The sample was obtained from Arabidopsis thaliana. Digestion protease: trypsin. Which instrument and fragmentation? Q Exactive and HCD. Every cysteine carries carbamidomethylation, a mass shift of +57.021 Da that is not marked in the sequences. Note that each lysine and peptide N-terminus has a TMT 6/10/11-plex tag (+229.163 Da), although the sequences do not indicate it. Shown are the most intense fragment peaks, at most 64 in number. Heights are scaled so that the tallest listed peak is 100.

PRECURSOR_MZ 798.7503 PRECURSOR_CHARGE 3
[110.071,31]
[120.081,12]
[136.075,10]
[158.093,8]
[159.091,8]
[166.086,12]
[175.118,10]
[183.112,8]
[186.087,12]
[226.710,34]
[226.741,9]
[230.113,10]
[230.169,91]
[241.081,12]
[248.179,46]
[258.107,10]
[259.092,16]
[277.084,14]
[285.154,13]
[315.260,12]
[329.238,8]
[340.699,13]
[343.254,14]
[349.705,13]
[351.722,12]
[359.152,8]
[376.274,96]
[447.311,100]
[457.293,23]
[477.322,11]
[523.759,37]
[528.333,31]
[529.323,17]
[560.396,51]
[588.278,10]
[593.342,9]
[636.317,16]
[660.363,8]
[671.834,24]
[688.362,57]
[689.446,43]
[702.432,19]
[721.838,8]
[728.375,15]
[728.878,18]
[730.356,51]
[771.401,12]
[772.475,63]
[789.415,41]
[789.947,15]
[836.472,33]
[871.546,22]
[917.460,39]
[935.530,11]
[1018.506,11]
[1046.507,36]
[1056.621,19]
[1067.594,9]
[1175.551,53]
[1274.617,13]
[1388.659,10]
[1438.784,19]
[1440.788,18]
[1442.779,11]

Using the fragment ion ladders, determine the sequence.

Given a precursor m/z of 798.7503 and a charge of 3+, the neutral mass equals 2393.229 Da.

In the y series, reading runs from the C-terminus and begins at water plus a proton (19.018):
y1 376.274: +357.256 = K(+229.16)
y2 447.311: +71.037 = A
y3 560.396: +113.085 = L/I
y5 836.472: +276.076 = a gap that could be E + M(+15.99)
y6 935.530: +99.058 = V
Taking the last y ion from MH+ leaves 1458.71 = an open gap

The b series goes from the N-terminus, and its starting value is a proton (1.007):
b1 329.238: +328.231 = V with the terminal +229.16
b2 457.293: +128.055 = Q
b3 528.333: +71.040 = A
b4 688.362: +160.029 = C(+57.02)
b5 789.415: +101.053 = T
b6 917.460: +128.045 = Q
b7 1046.507: +129.047 = E
b8 1175.551: +129.044 = E
b9 1274.617: +99.066 = V
b10 1388.659: +114.042 = N

Between the cleavages of b 1388.659 and y 935.530, by the precursor mass: 71.05 = A

These steps get as far as VQACTQEEVNAV<gap 276.076>LAK, leaving the gaps open. Each L may be isoleucine.

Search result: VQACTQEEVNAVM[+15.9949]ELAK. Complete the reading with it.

M[+15.9949]E accounts for the 276.076 gap (calc. 276.078).
The peptide's calculated mass is 2393.234 Da.

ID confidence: very high, 99%
Assigned peaks:
- 158.093: int. NA-CO
- 186.087: int. NA
- 230.113: int. TQ
- 230.169: tag ion
- 241.081: int. EE-H2O
- 258.107: int. QE
- 259.092: int. EE
- 277.084: int. M[+15.9949]E
- 285.154: int. VNA
- 329.238: b(1)
- 359.152: int. TQE
- 376.274: y(1)
- 447.311: y(2)
- 457.293: b(2)
- 528.333: b(3)
- 560.396: y(3)
- 660.363: a(4)
- 688.362: b(4)
- 771.401: b(5)-H2O
- 772.475: y(5)-CH4SO
- 789.415: b(5)
- 836.472: y(5)
- 871.546: y(6)-CH4SO
- 917.460: b(6)
- 935.530: y(6)
- 1018.506: a(7)
- 1046.507: b(7)
- 1056.621: y(8)-CH4SO
- 1175.551: b(8)
- 1274.617: b(9)
- 1388.659: b(10)